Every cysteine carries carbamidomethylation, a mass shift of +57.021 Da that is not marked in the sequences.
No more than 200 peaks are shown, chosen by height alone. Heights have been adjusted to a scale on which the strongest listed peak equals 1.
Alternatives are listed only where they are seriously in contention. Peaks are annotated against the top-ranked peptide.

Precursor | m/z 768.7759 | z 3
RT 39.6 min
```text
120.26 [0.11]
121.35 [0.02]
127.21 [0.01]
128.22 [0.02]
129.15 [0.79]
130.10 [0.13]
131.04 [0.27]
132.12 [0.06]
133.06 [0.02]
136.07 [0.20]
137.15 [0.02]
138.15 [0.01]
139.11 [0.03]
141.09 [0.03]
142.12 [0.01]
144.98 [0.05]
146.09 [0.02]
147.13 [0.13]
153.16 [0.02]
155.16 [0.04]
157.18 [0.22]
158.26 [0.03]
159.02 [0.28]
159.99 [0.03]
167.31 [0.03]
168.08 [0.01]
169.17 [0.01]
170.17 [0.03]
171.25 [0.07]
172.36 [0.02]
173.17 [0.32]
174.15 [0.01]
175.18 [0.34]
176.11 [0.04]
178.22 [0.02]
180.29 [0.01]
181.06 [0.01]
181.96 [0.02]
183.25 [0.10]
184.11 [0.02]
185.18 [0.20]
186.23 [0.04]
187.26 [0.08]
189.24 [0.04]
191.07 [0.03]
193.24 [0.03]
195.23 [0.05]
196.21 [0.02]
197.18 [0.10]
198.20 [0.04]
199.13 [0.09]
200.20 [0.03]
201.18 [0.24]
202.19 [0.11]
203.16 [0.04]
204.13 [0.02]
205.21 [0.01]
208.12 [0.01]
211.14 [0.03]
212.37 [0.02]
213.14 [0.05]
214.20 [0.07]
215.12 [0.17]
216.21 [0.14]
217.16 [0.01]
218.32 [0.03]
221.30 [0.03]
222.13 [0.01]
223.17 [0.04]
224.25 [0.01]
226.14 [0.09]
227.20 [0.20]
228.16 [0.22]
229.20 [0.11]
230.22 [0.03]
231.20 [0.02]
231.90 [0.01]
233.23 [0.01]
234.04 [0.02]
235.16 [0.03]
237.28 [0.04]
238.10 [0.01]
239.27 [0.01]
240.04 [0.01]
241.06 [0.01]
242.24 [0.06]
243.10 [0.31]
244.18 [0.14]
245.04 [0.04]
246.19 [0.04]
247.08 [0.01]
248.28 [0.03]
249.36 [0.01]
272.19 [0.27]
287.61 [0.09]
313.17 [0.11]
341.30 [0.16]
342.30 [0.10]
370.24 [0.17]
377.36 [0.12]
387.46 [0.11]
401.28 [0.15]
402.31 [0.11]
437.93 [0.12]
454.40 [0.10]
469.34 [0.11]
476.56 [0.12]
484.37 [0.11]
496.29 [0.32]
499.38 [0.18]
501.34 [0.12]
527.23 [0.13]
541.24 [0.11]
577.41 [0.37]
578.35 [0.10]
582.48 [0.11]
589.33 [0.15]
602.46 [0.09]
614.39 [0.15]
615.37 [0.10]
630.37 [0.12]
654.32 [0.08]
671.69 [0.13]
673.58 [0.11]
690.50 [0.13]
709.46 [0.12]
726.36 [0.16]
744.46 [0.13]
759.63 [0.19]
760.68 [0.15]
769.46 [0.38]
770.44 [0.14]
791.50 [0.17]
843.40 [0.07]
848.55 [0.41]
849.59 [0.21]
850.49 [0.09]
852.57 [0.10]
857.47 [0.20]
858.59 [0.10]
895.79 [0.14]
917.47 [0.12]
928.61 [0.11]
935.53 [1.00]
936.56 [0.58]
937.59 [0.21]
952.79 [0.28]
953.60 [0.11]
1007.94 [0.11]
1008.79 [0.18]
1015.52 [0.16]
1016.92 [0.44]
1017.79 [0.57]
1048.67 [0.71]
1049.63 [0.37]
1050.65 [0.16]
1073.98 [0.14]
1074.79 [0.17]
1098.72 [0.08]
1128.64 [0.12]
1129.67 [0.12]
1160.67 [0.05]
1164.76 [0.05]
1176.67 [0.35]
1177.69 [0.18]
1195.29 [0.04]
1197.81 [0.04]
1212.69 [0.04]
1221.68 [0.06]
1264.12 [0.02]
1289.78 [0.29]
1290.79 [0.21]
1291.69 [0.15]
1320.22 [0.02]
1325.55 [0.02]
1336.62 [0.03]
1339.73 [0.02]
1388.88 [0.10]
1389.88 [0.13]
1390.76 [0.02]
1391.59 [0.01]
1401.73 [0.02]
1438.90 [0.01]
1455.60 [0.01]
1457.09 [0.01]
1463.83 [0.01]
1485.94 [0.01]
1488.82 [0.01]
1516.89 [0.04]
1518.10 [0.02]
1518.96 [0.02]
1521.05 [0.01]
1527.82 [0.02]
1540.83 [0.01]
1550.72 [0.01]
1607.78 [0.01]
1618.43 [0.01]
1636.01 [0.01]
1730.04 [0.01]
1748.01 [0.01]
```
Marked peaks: 175.18 y1 +R, 377.36 y3 +TT, 189.24 y3^2, 577.41 y5 +TV, 690.50 y6 +I, 791.50 y7 +T, 848.55 y8 +G, 935.53 y9 +S, 895.79 y17^2, 952.79 y18^2 +N, 1016.92 y19^2 +E, 1073.98 y20^2 +I, 159.02 b2 +SA, 272.19 b3 +I, 401.28 b4 +E, 157.18 y1-18, 141.09 b2-18, 131.04 a2, 578.35 y5 iso1, 849.59 y8 iso1, 936.56 y9 iso1
Proposed sequence: SAIENTSVKVIKVSGTITVTTR (confidence 99%)
Mods: none
Theoretical neutral mass: 2303.3060 Da
Intensity explained: 26%
Precursor neutral mass: 2303.306 Da

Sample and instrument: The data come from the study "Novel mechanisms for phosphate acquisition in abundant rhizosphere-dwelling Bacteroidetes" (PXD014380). The sample comes from Flavobacterium sp. 316. The study asks how rhizosphere Flavobacterium acquire phosphorus. The model strain Flavobacterium johnsoniae DSM2064 was grown in triplicate cultures in minimal medium with replete or deplete phosphate, and proteins were analysed by label-free shotgun proteomics. Sample conditions: strain: DSM2064 (UW101); treatment: phosphate replete; dose: 1.4 mM KH2PO4; medium: Minimal A medium with glucose. For digestion, trypsin was used. Measured on Orbitrap Fusion ETD. The fragment scans are low resolution (about ±0.5 m/z).